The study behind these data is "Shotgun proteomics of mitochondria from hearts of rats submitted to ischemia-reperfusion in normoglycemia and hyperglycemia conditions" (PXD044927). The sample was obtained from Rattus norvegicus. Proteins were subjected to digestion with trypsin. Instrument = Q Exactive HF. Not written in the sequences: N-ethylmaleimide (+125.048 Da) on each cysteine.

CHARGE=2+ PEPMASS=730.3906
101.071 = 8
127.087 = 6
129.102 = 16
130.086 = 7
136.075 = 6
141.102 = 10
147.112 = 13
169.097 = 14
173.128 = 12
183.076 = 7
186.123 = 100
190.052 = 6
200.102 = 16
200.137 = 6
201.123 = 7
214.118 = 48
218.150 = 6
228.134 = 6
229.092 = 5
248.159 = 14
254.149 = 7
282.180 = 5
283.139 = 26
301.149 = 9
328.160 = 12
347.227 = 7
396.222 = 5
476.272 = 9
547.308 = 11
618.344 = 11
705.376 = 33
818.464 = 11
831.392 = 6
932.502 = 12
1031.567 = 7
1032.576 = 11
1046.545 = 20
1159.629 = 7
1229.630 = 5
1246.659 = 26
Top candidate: NVSLNNLSAAEVTK
Match probability: 99%
Other candidates: n/a
Theoretical neutral mass: 1458.7678 Da | Precursor mass error: -0.8 ppm | Share of listed intensity explained: 77% | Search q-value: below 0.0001 | Source protein: NADH dehydrogenase [ubiquinone] 1 alpha subcomplex subunit 2 (Ndufa2, D3ZS58) | Organism: Rattus norvegicus | Residues whose order the peaks leave open: N1-V2
Fragment annotation: 147.112 [y1+], 248.159 [y2+], 347.227 [y3+], 476.272 [y4+], 547.308 [y5+], 618.344 [y6+], 705.376 [y7+], 818.464 [y8+], 932.502 [y9+], 1046.545 [y10+], 1159.629 [y11+], 1246.659 [y12+], 214.118 [b2+], 301.149 [b3+], 129.102 [y1-H2O+], 130.086 [y1-NH3+], 1229.630 [y12-NH3+], 283.139 [b3-H2O+], 396.222 [b4-H2O+], 186.123 [a2+], 173.128 [internal SL-CO], 200.137 [internal LN-CO], 201.123 [internal SL], 228.134 [internal LN], 229.092 [internal NN]